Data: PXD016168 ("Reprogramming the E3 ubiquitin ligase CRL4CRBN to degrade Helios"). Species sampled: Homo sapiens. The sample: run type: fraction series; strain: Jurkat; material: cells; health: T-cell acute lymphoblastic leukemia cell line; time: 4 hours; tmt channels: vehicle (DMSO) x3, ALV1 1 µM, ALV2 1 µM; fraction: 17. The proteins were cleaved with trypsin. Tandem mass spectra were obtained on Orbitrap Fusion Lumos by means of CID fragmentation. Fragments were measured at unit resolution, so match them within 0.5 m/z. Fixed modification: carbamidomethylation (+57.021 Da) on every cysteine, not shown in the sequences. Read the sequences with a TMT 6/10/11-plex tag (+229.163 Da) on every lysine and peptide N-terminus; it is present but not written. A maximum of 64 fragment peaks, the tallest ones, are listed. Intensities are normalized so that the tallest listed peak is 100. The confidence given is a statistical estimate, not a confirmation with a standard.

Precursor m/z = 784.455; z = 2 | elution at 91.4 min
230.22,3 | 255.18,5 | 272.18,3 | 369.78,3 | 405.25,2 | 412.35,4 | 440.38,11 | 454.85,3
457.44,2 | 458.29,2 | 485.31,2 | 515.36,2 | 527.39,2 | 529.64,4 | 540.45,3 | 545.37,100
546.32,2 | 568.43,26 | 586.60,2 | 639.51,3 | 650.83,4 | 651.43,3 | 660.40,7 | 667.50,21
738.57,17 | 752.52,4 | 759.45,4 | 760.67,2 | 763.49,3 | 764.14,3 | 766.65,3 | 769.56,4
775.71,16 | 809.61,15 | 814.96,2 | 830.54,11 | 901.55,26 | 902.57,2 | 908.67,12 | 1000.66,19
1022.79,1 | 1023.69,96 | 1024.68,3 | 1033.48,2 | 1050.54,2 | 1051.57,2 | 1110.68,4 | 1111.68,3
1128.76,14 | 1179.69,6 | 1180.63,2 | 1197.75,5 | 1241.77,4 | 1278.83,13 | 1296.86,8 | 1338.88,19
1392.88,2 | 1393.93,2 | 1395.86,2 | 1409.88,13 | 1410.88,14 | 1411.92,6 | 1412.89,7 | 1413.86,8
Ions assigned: 272.18 -> y2, 545.37 -> y5, 660.40 -> y6, 759.45 -> y7, 830.54 -> y8, 901.55 -> y9, 1000.66 -> y10, 1128.76 -> y11, 1241.77 -> y12, 440.38 -> b2, 568.43 -> b3, 667.50 -> b4, 738.57 -> b5, 809.61 -> b6, 908.67 -> b7, 1023.69 -> b8, 1197.75 -> b10, 1296.86 -> b11, 1393.93 -> b12, 255.18 -> y2-17, 527.39 -> y5-18, 1179.69 -> b10-18, 1278.83 -> b11-18, 412.35 -> a2, 540.45 -> a3, 639.51 -> a4, 775.71 -> parent-18^2, 546.32 -> y5 13C, 902.57 -> y9 13C, 1024.68 -> b8 13C
Best match: PLQVAAVDSSVPR
Conf.: confident
Elemental formula: C66[13C]4H119N18[15N]O21; Theoretical neutral mass: 1566.8932 Da; Explained intensity: 77%; Bonds covered: 11 of 12; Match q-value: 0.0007